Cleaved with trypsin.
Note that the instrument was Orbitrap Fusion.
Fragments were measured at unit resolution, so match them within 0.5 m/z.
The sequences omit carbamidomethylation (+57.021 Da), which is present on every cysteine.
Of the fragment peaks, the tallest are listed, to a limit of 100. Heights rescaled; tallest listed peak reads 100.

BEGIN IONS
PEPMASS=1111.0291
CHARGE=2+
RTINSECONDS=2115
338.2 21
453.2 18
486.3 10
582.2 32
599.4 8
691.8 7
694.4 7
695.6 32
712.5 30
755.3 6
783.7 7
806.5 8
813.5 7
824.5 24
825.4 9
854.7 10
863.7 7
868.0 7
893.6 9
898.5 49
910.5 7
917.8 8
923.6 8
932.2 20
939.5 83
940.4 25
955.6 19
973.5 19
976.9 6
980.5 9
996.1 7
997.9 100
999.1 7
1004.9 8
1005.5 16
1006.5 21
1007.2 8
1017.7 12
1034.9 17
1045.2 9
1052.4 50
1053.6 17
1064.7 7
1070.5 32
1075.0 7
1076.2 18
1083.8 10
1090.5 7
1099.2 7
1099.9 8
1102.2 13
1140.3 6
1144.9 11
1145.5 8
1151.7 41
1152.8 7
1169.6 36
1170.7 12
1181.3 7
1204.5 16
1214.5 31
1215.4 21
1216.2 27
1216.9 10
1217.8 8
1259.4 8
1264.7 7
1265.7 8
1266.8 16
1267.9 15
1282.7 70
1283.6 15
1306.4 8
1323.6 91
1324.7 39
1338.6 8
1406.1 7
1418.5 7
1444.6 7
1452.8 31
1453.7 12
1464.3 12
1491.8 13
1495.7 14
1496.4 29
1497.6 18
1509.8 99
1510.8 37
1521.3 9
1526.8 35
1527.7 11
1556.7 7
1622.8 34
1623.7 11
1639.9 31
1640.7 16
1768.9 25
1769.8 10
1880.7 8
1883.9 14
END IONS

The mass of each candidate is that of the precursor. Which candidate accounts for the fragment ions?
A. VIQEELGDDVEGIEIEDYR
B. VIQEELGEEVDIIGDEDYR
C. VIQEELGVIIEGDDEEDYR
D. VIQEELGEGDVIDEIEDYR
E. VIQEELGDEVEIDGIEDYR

Candidate D. The matched b and y ions number 18 for A, 17 for B, 15 for C, 27 for D and 17 for E.

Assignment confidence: 99%
Peak identities:
338.2	y2
453.2	y3
582.2	y4
599.4	b5
694.4	b6-H2O
695.6	y5 or b6-NH3
712.5	b6
755.3	y13++
806.5	y6-H2O
824.5	y6
825.4	y6 M+1
898.5	b8
939.5	y7
940.4	y7 M+1
955.6	b9
996.1	y17-H2O++
1052.4	y8
1070.5	b10
1102.2	p-H2O++
1151.7	y9
1152.8	y9 M+1
1169.6	b11
1170.7	b11 M+1
1264.7	b12-H2O
1265.7	b12-NH3
1282.7	b12
1283.6	b12 M+1
1323.6	y11
1324.7	y11 M+1
1452.8	y12
1453.7	y12 M+1
1491.8	y13-H2O
1509.8	y13
1510.8	y13 M+1
1526.8	b14
1527.7	b14 M+1
1622.8	y14
1623.7	y14 M+1
1639.9	b15
1640.7	b15 M+1
1768.9	b16
1769.8	b16 M+1
1883.9	b17